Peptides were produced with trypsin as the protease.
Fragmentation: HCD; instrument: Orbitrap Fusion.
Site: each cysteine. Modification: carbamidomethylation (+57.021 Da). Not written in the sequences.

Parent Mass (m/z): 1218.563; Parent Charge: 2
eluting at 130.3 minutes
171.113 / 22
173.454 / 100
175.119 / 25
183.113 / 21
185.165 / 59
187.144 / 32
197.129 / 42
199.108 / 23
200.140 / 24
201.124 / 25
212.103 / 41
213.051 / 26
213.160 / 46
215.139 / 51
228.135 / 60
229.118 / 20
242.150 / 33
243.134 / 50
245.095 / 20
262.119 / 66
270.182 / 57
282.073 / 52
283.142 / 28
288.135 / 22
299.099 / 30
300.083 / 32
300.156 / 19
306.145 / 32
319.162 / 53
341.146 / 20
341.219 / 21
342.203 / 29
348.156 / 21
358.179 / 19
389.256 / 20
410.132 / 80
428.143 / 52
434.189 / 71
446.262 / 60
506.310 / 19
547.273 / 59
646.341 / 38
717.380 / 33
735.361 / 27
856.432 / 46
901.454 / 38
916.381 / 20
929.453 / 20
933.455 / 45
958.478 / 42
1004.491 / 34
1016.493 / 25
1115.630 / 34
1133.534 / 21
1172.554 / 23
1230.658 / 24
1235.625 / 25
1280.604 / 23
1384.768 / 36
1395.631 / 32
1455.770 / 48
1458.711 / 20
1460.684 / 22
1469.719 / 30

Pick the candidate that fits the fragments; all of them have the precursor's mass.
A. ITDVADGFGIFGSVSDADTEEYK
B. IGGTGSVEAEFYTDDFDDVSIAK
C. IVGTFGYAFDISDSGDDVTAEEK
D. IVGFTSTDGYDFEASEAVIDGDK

The peptide is IVGFTSTDGYDFEASEAVIDGDK (D). Matched ions (b and y): 2 for A, 2 for B, 2 for C and 12 for D.

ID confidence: 0.99
Peak assignments: 185.165: a2, 213.160: b2, 270.182: b3, 288.135: int(GFT-H2O), 300.156: int(EAV), 306.145: int(GFT), 319.162: y3, 348.156: int(FEA), 434.189: y4, 547.273: y5, 646.341: y6, 717.380: y7, 933.455: y9, 1004.491: y10, 1133.534: y11, 1280.604: y12, 1395.631: y13